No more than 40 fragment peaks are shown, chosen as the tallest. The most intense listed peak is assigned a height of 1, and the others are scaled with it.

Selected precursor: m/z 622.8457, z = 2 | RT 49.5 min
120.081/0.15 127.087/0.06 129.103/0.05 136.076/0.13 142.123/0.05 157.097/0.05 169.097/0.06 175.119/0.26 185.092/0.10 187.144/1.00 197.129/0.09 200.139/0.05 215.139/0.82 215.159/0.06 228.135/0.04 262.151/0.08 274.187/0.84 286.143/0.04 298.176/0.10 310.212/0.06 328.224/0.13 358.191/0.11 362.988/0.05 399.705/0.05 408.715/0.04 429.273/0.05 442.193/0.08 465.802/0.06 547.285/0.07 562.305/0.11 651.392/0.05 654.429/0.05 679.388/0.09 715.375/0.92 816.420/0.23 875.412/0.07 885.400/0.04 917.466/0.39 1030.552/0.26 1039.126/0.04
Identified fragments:
y1+: 175.119
y2+: 274.187
y5+: 547.285
y7+: 715.375
y7++: 358.191
y8+: 816.420
y8++: 408.715
y9+: 917.466
y10+: 1030.552
b2+: 215.139
b3+: 328.224
b4+: 429.273
y8-H2O++: 399.705
b2-H2O+: 197.129
b3-H2O+: 310.212
a2+: 187.144
PA internal: 169.097
PATGD internal: 442.193
Peptide call: TLLTTPATGDVR
Confidence in the match: 99%
Matched intensity: 78%; Cleavages seen: 7 of 11; Precursor neutral mass: 1243.677 Da

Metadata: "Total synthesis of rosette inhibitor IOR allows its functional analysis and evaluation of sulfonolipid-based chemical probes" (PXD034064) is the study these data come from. The study examines the function and protein binding partners of the bacterial sulfonolipid IOR-1A, an inhibitor of rosette formation in the choanoflagellate Salpingoeca rosetta. Synthetic photoaffinity IOR probes were applied to live cells or lysates of S. rosetta and of the bacteria Algoriphagus machipongonensis and Echinicola pacifica. After UV crosslinking, probe-bound proteins were enriched and identified by chemical proteomics. The digestion used trypsin.